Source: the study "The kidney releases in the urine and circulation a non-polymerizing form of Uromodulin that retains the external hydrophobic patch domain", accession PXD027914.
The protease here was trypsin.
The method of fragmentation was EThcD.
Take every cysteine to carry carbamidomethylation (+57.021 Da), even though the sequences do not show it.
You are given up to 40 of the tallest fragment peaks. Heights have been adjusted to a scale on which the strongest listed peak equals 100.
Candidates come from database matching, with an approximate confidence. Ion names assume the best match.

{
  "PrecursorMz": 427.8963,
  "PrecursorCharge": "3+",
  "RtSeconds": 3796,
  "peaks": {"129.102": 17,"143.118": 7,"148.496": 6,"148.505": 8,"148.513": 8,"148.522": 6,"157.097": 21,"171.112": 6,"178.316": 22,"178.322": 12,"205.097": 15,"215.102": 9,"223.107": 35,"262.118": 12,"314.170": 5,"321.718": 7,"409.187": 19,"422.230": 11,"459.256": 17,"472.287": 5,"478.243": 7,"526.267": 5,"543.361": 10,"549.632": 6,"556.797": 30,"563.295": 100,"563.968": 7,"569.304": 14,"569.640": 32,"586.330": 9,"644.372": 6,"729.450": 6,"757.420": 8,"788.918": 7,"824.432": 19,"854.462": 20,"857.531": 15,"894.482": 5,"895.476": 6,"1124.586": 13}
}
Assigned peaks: y8^2 478.24, y10^2 563.30, z4 526.27, z7 824.43, b2 157.10, c5 459.26, c8 757.42, c9 894.48, c11 1124.59, a2 129.10
Rank 1: GVGLDAVQHMVR
ID confidence: 99%
Modified residues: none
Molecular formula: C54H92N18O16S
Calculated mass: 1280.6659 Da
Mass error: +0.9 ppm
Explained intensity: 37%
Cleavages seen: 6 of 11
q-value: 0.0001
Observed mass: 1280.667 Da